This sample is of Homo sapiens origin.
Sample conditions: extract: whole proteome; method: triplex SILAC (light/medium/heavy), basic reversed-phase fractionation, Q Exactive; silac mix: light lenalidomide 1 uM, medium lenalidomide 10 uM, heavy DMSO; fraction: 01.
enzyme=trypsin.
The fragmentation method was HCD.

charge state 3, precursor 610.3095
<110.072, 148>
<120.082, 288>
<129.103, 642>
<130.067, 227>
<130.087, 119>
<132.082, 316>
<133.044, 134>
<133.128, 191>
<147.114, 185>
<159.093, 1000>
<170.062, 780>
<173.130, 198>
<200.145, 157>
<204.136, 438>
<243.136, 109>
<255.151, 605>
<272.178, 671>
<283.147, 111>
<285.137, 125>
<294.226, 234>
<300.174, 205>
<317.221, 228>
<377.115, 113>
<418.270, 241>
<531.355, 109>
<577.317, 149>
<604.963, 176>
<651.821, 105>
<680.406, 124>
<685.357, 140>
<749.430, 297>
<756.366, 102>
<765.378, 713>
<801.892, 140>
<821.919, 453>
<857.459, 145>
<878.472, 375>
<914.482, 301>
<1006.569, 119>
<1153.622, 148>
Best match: WLC(cam)SEFKESMLTLGK, 99%
Molecular formula: C82H129N19O24S2
Monoisotopic mass: 1827.8899 Da
Mass error: +9.1 ppm
Source protein: Tyrosyl-DNA phosphodiesterase 1 (TDP1, Q9NUW8)
Order not fixed by the main ion series: S4-E5, S9-M10
What each peak is:
120.082 immonium F
129.103 y1-H2O
130.087 y1-NH3
133.044 immonium C(cam)
147.114 y1
159.093 immonium W
204.136 y2
272.178 a2
300.174 b2
317.221 y3
377.115 int(C(cam)SE)
418.270 y4
531.355 y5
577.317 y10(2+)
685.357 y12(2+)
749.430 y7
756.366 y13-H2O(2+)
765.378 y13(2+)
821.919 y14(2+)
878.472 y8
1006.569 y9